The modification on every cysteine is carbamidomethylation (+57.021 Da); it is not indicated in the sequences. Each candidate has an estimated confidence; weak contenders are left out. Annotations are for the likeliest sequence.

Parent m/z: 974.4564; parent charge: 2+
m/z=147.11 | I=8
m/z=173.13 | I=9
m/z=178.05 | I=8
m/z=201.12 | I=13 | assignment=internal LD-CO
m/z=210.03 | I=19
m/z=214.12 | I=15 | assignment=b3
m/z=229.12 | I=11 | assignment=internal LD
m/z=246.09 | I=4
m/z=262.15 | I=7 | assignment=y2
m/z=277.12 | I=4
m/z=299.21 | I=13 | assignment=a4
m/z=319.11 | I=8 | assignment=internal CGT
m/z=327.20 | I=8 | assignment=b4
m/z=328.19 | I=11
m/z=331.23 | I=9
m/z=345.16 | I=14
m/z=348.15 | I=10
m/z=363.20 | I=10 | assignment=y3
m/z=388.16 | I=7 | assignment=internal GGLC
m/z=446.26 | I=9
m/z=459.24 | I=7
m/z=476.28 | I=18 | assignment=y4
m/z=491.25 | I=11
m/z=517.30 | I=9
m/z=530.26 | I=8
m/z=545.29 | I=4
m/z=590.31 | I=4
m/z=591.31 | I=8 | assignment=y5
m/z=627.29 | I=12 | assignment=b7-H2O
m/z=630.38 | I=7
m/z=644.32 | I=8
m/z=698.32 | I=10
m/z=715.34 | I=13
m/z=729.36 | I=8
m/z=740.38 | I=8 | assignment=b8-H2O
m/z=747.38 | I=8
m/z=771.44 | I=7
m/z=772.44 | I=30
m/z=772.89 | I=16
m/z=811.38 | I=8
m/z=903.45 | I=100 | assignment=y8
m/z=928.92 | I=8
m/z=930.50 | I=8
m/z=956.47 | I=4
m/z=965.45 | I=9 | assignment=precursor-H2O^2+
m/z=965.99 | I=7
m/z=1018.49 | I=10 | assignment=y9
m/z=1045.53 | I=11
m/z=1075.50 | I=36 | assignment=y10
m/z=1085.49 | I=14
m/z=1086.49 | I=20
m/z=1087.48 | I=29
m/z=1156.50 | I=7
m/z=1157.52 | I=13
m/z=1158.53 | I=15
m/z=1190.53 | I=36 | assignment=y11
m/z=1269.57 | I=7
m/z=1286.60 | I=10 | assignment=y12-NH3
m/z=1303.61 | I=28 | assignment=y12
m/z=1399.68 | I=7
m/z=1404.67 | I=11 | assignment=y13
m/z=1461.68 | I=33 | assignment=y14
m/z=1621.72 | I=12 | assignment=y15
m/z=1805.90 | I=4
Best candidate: VGGLCGTLDGDPNTDLTSR
Estimated confidence: almost certain, 99%
Modifications: only the fixed ones; Molecular formula: C78H130N24O32S; Monoisotopic mass: 1946.9004 Da; Matched intensity: 50%; Source protein: Hemolectin (Hml, Q9U5D0); Measured neutral mass: 1946.898 Da

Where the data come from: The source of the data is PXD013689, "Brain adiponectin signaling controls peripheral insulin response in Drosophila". Derived from Drosophila melanogaster. Co-immunoprecipitation mass spectrometry was used to find endogenous interactors of the Drosophila adiponectin receptor (AdipoR). Myc-tagged AdipoR was pulled down with anti-Myc beads from larvae that express it ubiquitously. Wild-type larvae and larvae expressing an unrelated Myc-tagged seven-pass membrane protein (Smo-myc) served as negative controls, and co-expression with human adiponectin served as a positive control, each in triplicate. Recorded for this sample: material: whole larvae lysate; extract: anti-Myc immunoprecipitation. The peptides come from proteins digested with trypsin. The instrument used was Q Exactive.